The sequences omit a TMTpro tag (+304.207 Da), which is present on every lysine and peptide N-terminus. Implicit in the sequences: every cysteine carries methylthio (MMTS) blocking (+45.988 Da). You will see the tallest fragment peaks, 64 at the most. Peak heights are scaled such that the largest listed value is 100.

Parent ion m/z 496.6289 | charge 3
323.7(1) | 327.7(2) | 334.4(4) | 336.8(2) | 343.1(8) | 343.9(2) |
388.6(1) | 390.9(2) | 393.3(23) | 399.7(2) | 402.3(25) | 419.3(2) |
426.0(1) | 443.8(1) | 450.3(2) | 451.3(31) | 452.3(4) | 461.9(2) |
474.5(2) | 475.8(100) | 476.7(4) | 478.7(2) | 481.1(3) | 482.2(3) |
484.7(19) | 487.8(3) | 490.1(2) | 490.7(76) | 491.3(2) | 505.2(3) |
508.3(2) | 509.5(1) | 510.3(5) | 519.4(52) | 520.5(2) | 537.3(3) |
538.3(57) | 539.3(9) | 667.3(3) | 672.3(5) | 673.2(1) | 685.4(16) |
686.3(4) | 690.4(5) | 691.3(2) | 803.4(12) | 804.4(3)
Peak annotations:
451.3 y1 +K
538.3 y2 +S
685.4 y3 +F
690.4 b4
803.4 b5 +L
402.3 b5++
475.8 b6++ +F
519.4 b7++ +S
393.3 b5-H2O++
490.7 parent-H2O+++
452.3 y1 isotope
539.3 y2 isotope
686.3 y3 isotope
691.3 b4 isotope
804.4 b5 isotope
Candidate: NPSSLFSK [near certain]
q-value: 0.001

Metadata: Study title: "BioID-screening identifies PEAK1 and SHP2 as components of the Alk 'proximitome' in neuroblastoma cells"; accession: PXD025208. The sample was obtained from Homo sapiens. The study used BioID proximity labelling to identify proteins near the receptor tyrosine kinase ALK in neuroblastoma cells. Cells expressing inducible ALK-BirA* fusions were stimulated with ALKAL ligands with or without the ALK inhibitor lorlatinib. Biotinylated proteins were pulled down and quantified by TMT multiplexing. Recorded for this sample: strain: neuroblastoma cell line expressing inducible ALK-BirA*; material: cells; extract: streptavidin pull-down of biotinylated proteins. The proteins were cleaved with trypsin. The mass spectrometer used was Orbitrap Fusion Lumos, with CID as the fragmentation method. Fragment tolerance: 0.5 m/z.